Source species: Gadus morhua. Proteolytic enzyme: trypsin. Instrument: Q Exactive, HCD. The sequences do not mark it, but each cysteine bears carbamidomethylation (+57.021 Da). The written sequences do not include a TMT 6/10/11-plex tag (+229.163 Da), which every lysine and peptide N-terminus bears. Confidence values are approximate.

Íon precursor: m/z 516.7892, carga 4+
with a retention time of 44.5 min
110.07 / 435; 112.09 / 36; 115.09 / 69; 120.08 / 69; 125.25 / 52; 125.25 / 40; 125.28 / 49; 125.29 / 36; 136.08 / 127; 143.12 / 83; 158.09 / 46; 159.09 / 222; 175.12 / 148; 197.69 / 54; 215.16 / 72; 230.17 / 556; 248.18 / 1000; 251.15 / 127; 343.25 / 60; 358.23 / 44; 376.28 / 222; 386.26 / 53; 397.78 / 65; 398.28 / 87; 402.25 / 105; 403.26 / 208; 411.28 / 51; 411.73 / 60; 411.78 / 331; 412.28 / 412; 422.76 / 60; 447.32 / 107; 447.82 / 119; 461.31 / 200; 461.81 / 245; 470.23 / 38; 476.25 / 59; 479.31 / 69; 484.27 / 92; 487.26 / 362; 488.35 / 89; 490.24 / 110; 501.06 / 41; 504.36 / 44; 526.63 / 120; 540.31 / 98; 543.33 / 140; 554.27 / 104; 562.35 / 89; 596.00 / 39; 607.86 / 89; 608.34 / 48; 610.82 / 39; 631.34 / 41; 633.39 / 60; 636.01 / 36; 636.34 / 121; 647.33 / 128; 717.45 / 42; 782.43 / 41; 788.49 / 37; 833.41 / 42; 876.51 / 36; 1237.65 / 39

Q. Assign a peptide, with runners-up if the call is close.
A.
* RDYWEQLKPASGR 99%

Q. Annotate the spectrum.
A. tag ion 230.17 | y_5 487.26 | immonium W 159.09 | y_1 175.12 | y_8^2 543.33 | b_3-NH3 647.33 | b_2^2 251.15 | immonium Y 136.08 | b_8^3 526.63 | b_5^2 490.24 | b_6^2 554.27 | b_2-NH3 484.27 | y_9^2 607.86 | y_7^2 479.31 | y_6^2 422.76 | y_1-NH3 158.09 | b_4-NH3 833.41 | y_11^2 782.43 | b_7^2 610.82 | y_5-NH3 470.23 | immonium R-NH3 112.09

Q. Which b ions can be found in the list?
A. b2, b5, b6, b7 and b8.

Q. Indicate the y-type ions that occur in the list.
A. y1, y5, y6, y7, y8, y9 and y11.

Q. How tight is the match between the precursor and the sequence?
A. The computed m/z is 516.7902; the error is therefore -2.0 ppm.

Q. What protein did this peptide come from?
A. Betaine--homocysteine S-methyltransferase 1 (LOC115545185, A0A8C4Z5D6), residues 344 to 356.